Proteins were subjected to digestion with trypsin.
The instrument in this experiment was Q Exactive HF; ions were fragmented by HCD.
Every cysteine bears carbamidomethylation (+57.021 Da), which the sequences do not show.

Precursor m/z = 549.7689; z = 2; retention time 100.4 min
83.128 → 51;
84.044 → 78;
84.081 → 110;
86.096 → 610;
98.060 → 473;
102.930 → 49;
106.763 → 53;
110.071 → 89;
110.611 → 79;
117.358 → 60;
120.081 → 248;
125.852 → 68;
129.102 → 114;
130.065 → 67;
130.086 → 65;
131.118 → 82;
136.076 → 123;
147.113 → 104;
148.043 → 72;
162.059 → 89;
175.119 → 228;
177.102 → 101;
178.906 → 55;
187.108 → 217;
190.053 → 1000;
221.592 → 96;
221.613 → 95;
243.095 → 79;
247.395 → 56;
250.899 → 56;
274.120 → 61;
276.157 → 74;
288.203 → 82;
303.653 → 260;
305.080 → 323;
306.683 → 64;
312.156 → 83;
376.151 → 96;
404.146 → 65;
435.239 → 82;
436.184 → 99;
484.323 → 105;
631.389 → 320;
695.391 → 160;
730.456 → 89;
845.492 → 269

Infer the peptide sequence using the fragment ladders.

The precursor at m/z 549.7689, charge 2+, has a neutral mass of 1097.523 Da.

y series (read from the C-terminus; start 19.018, water plus a proton):
y1 175.119: +156.101 = R
y2 288.203: +113.084 = L/I
y3 435.239: +147.036 = M(+15.99)
y5 695.391: +260.152 = possibly F + L/I
From: last y ion; to: whole peptide (MH+); difference: 403.14 = a gap, left open

From the N-terminus, the b series, with one proton (1.007) as its origin:
b1 190.053: +189.046 = M(+15.99) with the terminal +42.01
b2 305.080: +115.027 = D
b3 404.146: +99.066 = V

These singly charged ions give only part of the sequence: (ac)-M(ox)DV[260.152]M(ox)LR. Leu and Ile weigh the same, so both are written L.

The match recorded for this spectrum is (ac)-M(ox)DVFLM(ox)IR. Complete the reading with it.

FL accounts for the 260.152 gap (calc. 260.152).
Its calculated mass is 1097.525 Da, and the precursor gives 1097.523.

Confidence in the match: almost certain
Fragment matches: 86.10 imm L/I, 120.08 imm F, 162.06 a(1), 175.12 y(1), 190.05 b(1), 288.20 y(2), 305.08 b(2), 376.15 a(3), 404.15 b(3), 435.24 y(3), 484.32 y(4)-CH4SO, 631.39 y(5)-CH4SO, 695.39 y(5), 730.46 y(6)-CH4SO, 845.49 y(7)-CH4SO